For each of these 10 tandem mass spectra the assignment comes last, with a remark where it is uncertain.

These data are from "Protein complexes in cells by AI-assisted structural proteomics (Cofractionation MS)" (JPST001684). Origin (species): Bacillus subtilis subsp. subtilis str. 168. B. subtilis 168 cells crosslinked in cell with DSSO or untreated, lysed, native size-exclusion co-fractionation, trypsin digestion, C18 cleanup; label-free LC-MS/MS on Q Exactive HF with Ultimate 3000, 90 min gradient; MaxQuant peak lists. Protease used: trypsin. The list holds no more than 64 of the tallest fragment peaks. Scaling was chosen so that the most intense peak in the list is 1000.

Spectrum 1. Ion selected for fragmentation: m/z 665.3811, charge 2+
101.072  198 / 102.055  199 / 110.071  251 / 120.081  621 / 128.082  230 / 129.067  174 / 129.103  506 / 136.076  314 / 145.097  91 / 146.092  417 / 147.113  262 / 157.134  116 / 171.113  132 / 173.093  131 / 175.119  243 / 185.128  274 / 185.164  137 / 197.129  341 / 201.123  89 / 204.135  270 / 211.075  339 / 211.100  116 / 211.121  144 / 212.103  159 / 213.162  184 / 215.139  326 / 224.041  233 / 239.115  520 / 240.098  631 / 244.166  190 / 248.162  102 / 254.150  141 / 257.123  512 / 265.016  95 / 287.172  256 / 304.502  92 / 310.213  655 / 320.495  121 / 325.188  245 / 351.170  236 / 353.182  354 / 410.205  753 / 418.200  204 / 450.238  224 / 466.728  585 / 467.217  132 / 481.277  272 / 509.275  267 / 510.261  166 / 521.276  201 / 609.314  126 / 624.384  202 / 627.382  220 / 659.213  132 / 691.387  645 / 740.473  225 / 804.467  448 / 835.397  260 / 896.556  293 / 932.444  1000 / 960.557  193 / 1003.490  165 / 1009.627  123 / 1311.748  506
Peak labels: 410.205 [b4-NH3], 691.387 [y7], 240.098 [b2-NH3], 239.115 [b2-H2O], 257.123 [b2], 129.103 [y1-H2O], 804.467 [y8], 353.182 [b3-NH3], 896.556 [y10-CH4SO], 204.135 [y2], 509.275 [b5-NH3], 147.113 [y1], 287.172 [y3-CH4SO], 351.170 [y3], 740.473 [y8-CH4SO], 450.238 [y4], 627.382 [y7-CH4SO], 521.276 [y5], 101.072 [a1], 960.557 [y10]
Putative peptide: QQIGVIGLAVM[+15.9949]GK, 0.99
Molecular formula: C58H104N16O17S
Explained intensity: 40%
Backbone bonds with an ion: 9 of 12
Protein: 6-phosphogluconate dehydrogenase, NADP(+)-dependent, decarboxylating (gndA, P80859)

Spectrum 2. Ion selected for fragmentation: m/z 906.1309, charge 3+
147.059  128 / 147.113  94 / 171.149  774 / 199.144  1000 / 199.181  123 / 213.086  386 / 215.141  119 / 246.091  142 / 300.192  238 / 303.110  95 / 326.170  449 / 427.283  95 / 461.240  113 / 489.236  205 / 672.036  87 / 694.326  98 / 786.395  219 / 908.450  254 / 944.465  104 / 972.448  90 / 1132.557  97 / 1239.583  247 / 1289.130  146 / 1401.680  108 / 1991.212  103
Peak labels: 199.144 [b2], 171.149 [a2], 326.170 [internal-PDL], 213.086 [internal-PD], 908.450 [y18++], 300.192 [b3], 489.236 [internal-PDLY], 246.091 [internal-AC[+71.0371]], 944.465 [y9], 694.326 [y7], 303.110 [internal-AC[+71.0371]G], 147.113 [y1]
Putative peptide: VVTPDLYIAC[+71.0371]GISGAIQHLAGMSNSK, 0.60

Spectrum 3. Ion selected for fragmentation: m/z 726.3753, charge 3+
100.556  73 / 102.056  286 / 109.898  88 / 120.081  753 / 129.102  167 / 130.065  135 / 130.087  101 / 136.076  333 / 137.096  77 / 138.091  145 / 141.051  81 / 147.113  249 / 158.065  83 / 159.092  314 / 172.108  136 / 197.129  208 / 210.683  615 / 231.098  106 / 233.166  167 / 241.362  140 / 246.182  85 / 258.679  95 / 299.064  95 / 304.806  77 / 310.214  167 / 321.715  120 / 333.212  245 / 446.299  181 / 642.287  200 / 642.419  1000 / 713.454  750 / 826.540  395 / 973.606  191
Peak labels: 642.419 [y6], 120.081 [immonium F], 713.454 [y7], 826.540 [y8], 159.092 [immonium W], 102.056 [immonium E], 147.113 [y1], 333.212 [y3], 197.129 [internal-PV], 973.606 [y9], 446.299 [y4], 310.214 [internal-PVL], 129.102 [y1-H2O], 172.108 [a2], 321.715 [y6++], 231.098 [internal-ET], 130.087 [y1-NH3], 246.182 [y2]
Putative peptide: QASKEDWETEFLAPVLSVK, 0.90
Molecular formula: C99H153N23O32
Explained intensity: 69%
Backbone bonds with an ion: 8 of 18
Protein: Gamma-glutamyl phosphate reductase (proA, P39821)

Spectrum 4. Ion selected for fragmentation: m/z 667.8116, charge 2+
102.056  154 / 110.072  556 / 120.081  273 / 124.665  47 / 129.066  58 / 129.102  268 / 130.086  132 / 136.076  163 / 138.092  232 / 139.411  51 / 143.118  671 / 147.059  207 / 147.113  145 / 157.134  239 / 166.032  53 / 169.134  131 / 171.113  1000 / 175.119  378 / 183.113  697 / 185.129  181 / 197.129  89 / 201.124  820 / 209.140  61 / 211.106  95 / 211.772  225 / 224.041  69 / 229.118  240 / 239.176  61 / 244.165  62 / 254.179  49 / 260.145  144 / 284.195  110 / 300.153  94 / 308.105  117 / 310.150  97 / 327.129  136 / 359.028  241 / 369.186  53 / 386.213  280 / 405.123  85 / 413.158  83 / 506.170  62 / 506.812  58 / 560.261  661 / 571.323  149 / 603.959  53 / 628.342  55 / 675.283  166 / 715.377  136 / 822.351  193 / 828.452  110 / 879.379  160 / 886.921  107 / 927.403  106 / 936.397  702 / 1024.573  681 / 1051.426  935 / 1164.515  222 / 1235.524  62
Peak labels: 171.113 [b2], 1051.426 [y9], 201.124 [internal-LD-CO], 936.397 [y8], 143.118 [a2], 560.261 [y4], 175.119 [y1], 386.213 [y3], 120.081 [immonium F], 229.118 [internal-LD], 157.134 [internal-AL-CO], 1164.515 [y10], 822.351 [y6], 185.129 [internal-AL], 675.283 [y5], 879.379 [y7], 284.195 [b3], 300.153 [internal-ALD], 369.186 [y3-NH3]
Putative peptide: VALDGGFDC[+71.0371]PNR, 0.90
Protein: Uncharacterized protein YtqA (ytqA, O35008)

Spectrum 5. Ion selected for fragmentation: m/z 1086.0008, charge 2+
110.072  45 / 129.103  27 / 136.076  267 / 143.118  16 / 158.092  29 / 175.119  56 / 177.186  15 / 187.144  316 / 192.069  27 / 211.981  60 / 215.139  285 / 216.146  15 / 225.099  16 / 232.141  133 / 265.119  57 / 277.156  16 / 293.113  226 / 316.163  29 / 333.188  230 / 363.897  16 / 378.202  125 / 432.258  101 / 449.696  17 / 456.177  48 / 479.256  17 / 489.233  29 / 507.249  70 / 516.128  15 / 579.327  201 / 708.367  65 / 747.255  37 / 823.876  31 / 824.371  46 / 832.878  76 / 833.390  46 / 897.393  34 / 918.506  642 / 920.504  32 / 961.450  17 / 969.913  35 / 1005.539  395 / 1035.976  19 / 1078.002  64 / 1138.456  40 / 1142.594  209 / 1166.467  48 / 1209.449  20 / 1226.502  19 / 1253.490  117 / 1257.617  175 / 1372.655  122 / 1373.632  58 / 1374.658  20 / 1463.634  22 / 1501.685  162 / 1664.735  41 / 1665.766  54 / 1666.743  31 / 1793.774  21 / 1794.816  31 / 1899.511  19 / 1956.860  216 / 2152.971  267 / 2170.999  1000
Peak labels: 2170.999 [p], 918.506 [y8], 1005.539 [y9], 187.144 [a2], 215.139 [b2], 136.076 [immonium Y], 333.188 [y3], 293.113 [internal-YE], 1956.860 [y16], 1142.594 [y10], 579.327 [y5], 1257.617 [y11], 1501.685 [y13], 232.141 [y2], 378.202 [b3], 1372.655 [y12], 1253.490 [b10], 432.258 [y4], 832.878 [y14++], 507.249 [b4], 708.367 [y6], 265.119 [internal-YE-CO], 175.119 [y1], 1166.467 [b9], 456.177 [internal-YEY], 824.371 [y14-NH3++], 110.072 [immonium H], 1664.735 [y14], 897.393 [y15++], 823.876 [y14-H2O++], 316.163 [y3-NH3], 158.092 [y1-NH3], 489.233 [b4-H2O], 1463.634 [b12], 1793.774 [y15], 277.156 [internal-LY], 225.099 [internal-HS]
Putative peptide: TLYEYEDDHSPIEFVTGR, 0.99
Molecular formula: C97H139N23O34
Explained intensity: 85%
Backbone bonds with an ion: 15 of 17
Protein: GTP pyrophosphokinase YjbM (yjbM, O31611)

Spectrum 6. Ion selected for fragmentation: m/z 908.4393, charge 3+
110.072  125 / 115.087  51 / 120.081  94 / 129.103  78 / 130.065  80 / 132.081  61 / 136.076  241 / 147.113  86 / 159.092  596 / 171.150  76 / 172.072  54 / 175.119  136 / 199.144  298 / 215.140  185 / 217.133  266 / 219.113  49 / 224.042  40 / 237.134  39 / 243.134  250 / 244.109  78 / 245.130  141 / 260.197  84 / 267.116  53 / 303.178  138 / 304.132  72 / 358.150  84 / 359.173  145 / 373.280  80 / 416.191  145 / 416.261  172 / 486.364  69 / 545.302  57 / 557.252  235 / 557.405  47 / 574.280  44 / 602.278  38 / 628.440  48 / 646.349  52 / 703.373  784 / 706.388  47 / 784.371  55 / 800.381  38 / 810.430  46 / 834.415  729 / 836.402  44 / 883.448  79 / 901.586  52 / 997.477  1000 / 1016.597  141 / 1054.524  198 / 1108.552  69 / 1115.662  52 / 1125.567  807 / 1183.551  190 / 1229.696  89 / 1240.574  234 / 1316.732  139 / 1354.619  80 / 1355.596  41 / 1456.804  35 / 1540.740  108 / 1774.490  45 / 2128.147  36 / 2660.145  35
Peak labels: 997.477 [y9], 1125.567 [b11], 703.373 [y7], 834.415 [y8], 159.092 [immonium W], 217.133 [internal-PF-CO], 243.134 [b2], 136.076 [immonium Y], 1240.574 [y11], 1054.524 [b10], 1183.551 [y10], 215.140 [a2], 416.261 [y4], 359.173 [internal-PFN], 416.191 [internal-PFNG], 245.130 [internal-PF], 303.178 [y3], 175.119 [y1], 110.072 [immonium H], 1540.740 [b15], 120.081 [immonium F], 358.150 [internal-NGW], 1354.619 [y12], 244.109 [internal-GW], 1108.552 [b11-NH3], 545.302 [y5], 172.072 [internal-NG], 646.349 [y6], 706.388 [b7]
Putative peptide: LEVGGIHYNAAPFNGWYMGTEIGAR, 0.99
Molecular formula: C124H179N33O35S
Explained intensity: 74%
Backbone bonds with an ion: 15 of 24
Protein: Nitric oxide synthase oxygenase (nos, O34453)

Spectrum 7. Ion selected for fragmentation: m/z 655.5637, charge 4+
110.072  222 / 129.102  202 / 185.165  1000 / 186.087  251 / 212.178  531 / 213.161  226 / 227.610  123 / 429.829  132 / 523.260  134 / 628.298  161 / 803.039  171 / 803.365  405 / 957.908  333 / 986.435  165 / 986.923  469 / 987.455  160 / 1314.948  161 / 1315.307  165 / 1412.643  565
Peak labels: 185.165 [a2], 1412.643 [y13], 957.908 [y18++], 186.087 [internal-GQ], 213.161 [b2], 110.072 [immonium H], 803.039 [y23+++], 986.435 [y19++], 523.260 [y4]
Putative peptide: VLGQLHGGPSSC[+71.0371]SATGTNRSDQYGR, 0.60

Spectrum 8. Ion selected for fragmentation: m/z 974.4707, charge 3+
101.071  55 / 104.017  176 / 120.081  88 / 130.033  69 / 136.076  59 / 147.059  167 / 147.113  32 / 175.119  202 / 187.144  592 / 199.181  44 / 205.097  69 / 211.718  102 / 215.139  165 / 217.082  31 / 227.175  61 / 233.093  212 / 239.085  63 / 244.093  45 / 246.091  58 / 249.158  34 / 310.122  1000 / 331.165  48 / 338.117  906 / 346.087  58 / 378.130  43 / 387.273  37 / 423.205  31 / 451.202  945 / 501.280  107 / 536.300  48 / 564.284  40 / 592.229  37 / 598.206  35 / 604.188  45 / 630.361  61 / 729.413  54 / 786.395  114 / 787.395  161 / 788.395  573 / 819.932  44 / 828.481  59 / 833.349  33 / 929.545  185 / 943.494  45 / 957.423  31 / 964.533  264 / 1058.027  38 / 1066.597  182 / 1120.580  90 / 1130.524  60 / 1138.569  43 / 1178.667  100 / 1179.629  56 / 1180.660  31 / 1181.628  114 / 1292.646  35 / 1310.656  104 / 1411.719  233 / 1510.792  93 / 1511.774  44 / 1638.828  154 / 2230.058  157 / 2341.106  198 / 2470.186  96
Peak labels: 310.122 [a2], 451.202 [b3], 338.117 [b2], 1411.719 [y12], 175.119 [y1], 2341.106 [y20-NH3], 929.545 [y8], 1066.597 [y9], 147.059 [a1], 2230.058 [y19], 1638.828 [y14], 1181.628 [y10], 1310.656 [y11], 1510.792 [y13], 120.081 [immonium F], 630.361 [y5], 227.175 [internal-LL], 136.076 [immonium Y], 346.087 [internal-DDD], 101.071 [immonium Q], 729.413 [y6], 244.093 [internal-QD], 199.181 [internal-LL-CO], 819.932 [y14++], 378.130 [internal-DDF], 564.284 [b4], 1058.027 [y18++], 387.273 [y3], 1292.646 [y22++], 423.205 [a3]
Putative peptide: C[+71.0371]YLLQDDDFVQVTEDHSLVNELVR, 0.90
Protein: Protein phosphatase PrpC (prpC, O34779)

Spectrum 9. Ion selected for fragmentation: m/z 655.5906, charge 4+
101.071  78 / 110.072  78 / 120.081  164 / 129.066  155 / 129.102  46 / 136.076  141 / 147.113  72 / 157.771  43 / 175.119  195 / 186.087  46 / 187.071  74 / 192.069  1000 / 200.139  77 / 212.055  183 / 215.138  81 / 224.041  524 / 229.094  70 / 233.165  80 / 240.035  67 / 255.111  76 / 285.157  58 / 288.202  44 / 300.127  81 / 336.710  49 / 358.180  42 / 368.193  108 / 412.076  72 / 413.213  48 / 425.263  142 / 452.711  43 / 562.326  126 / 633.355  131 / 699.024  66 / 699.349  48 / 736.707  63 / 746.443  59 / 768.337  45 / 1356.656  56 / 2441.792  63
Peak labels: 175.119 [y1], 129.066 [b2], 425.263 [y3], 136.076 [immonium Y], 633.355 [y5], 562.326 [y4], 300.127 [b4], 101.071 [a2], 110.072 [immonium H], 229.094 [internal-GGN], 746.443 [y6], 285.157 [internal-GNL], 413.213 [b5], 186.087 [b3], 288.202 [y2]
Putative peptide: AGGNLLTYRELDEQANQLAHHLR, 0.90
Molecular formula: C112H179N37O36
Explained intensity: 32%
Backbone bonds with an ion: 10 of 22
Protein: Surfactin synthase subunit 2 (srfAB, Q04747)

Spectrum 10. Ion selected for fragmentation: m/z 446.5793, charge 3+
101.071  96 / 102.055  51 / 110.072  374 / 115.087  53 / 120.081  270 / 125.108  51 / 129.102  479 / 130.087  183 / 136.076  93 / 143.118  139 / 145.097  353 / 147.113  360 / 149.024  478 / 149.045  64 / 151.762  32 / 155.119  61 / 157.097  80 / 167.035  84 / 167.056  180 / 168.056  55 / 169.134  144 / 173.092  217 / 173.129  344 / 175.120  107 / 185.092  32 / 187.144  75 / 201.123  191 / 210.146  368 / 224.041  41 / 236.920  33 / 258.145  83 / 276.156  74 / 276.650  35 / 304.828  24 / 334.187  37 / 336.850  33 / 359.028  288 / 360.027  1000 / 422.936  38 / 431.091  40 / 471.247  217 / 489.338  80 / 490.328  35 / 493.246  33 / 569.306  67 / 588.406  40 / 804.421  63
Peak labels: 129.102 [y1-H2O], 110.072 [immonium H], 147.113 [y1], 173.129 [a2], 471.247 [y7++], 201.123 [b2], 130.087 [y1-NH3], 101.071 [immonium Q], 258.145 [y2-H2O], 276.156 [y2], 569.306 [y9++], 804.421 [y6], 102.055 [immonium E], 334.187 [internal-PVH]
Putative peptide: LSPVHQC[+71.0371]LLEK, 0.90
Protein: Carbamoyl phosphate synthase pyrimidine-specific large chain (pyrAB, P25994)